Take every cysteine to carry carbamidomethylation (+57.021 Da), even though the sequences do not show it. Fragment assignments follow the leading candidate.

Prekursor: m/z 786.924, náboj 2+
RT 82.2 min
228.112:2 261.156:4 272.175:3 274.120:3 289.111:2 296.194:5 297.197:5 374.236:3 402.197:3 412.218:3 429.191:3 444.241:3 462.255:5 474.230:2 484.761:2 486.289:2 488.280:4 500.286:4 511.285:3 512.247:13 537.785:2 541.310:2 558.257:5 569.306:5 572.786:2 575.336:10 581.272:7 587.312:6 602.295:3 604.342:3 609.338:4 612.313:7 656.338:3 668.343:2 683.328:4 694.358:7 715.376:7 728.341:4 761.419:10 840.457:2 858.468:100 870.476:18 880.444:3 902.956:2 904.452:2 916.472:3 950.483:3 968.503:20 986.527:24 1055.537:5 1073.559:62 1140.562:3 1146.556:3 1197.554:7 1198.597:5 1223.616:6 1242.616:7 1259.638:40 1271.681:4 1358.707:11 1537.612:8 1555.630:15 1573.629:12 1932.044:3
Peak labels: 462.255 (y4) | 575.336 (y5 +L) | 761.419 (y6 +W) | 858.468 (y7 +P) | 986.527 (y8 +Q) | 1073.559 (y9 +S) | 1259.638 (y10 +W) | 1358.707 (y11 +V) | 500.286 (b4) | 587.312 (b5 +S) | 715.376 (b6 +Q) | 444.241 (y4-H2O) | 840.457 (y7-H2O) | 484.761 (y8-H2O^2+) | 1055.537 (y9-H2O) | 1242.616 (y10-NH3) | 296.194 (b3-H2O) | 569.306 (b5-H2O) | 274.120 (int(WS)) | 512.247 (int(PWLD))
ID: ITVWSQPWLDSIK
Posterior probability: 99%
Modifications: none
Molecular formula: C75H113N17O20
Matched intensity: 61%
Cleavages seen: 8 of 12
Protein match: Cystatin-like (LOC113112610, A0A6P6QP77)
Protein positions: 110-122
Observed mass: 1571.833 Da
Probable second peptide in the scan: WLSSNIPWVNIGGK [z=2] - 261.156 (y3) | 374.236 (y4) | 474.230 (b4) | 488.280 (y5) | 870.476 (y8)

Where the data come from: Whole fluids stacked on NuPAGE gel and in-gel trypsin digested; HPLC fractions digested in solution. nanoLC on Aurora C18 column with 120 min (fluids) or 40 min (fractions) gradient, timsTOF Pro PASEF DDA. The digestion used trypsin. For these measurements the instrument was timsTOF Pro.